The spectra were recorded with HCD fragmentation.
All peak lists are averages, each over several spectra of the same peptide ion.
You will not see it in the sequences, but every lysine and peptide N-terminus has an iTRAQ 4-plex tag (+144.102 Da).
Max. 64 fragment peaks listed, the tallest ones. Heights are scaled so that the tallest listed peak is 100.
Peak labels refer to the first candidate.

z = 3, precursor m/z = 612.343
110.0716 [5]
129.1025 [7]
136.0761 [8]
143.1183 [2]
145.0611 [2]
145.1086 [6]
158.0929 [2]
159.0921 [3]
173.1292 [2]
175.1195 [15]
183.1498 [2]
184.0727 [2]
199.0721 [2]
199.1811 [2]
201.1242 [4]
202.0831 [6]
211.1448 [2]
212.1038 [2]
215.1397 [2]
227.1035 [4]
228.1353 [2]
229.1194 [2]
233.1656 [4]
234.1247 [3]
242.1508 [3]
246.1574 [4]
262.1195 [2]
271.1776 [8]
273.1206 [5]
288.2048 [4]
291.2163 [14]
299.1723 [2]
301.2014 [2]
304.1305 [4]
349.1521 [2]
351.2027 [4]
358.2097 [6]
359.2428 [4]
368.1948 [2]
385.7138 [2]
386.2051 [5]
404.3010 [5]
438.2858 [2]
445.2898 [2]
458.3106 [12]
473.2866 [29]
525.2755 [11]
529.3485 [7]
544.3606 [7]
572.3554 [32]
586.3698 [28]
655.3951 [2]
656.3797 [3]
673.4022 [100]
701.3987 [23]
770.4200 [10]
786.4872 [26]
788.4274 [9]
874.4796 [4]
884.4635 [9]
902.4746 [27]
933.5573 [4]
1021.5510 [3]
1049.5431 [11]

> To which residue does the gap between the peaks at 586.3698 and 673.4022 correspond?
They sit 87.0324 apart, and that matches serine (S) (residue mass 87.0320).

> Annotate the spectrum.
y1 = 175.12, y2 = 288.20, y4 = 458.31, y5 = 529.35, y6 = 586.37, y7 = 673.40, y8 = 786.49, y9 = 933.56, b1 = 246.16, b2 = 359.24, b3 = 473.29, b4 = 572.36, b5 = 701.40, b6 = 788.43, b7 = 902.47, b8 = 1049.54, y1-NH3 = 158.09, y2-NH3 = 271.18, y7-H2O = 655.40, y7-NH3 = 656.38, b6-H2O = 770.42, b7-H2O = 884.46, a3 = 445.29, a4 = 544.36, a7 = 874.48, a8 = 1021.55, internal SG = 145.06, internal IS-CO = 173.13, internal SN-H2O = 184.07, internal IS = 201.12, internal SN = 202.08, internal LN = 228.14, internal VE = 229.12, internal NF-CO = 234.12, internal AGI = 242.15, internal NF = 262.12, internal SGAG = 273.12, internal GAGI = 299.17, internal SNF = 349.15, cleaved tag = 145.11

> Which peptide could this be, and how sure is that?
TLNVESNFISGAGILR
P(correct): 99%

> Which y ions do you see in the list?
y1, y2, y4, y5, y6, y7, y8 and y9.